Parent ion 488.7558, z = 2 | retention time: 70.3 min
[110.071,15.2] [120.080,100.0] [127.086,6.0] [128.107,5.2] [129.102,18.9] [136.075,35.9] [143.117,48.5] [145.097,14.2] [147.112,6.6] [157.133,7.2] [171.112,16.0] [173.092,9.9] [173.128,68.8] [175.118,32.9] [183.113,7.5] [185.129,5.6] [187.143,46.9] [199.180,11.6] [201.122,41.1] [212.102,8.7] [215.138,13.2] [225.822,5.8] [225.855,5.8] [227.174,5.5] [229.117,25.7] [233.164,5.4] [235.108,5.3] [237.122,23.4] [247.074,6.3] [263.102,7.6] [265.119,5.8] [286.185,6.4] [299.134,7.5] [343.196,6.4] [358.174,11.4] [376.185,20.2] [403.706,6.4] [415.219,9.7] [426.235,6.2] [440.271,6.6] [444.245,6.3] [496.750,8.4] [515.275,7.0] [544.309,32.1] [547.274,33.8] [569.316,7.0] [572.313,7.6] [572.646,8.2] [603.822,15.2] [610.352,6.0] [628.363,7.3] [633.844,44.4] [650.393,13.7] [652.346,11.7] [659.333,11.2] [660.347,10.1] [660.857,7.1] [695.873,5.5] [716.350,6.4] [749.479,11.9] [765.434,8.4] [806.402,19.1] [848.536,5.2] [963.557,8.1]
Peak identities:
147.112 y(1)+
544.309 y(5)+
659.333 y(6)+
806.402 y(7)+
403.706 y(7)++
171.112 b(2)+
129.102 y(1)-H2O+
343.196 y(3)-NH3+
143.117 a(2)+
299.134 PSN internal
376.185 LFD internal
120.080 Imm-F
Best match: GLFDPSNVK
Estimated confidence: 65%
Precursor neutral mass: 975.497 Da

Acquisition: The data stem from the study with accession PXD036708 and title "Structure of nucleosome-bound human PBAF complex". The sample material stems from Homo sapiens. Sample conditions: strain: Expi293F; material: purified recombinant PBAF complex bound to acetylated nucleosome; treatment: DSS cross-linking with ADP-BeF3. Enzymatic digestion was performed using trypsin. MS/MS on Q Exactive, fragmentation by HCD.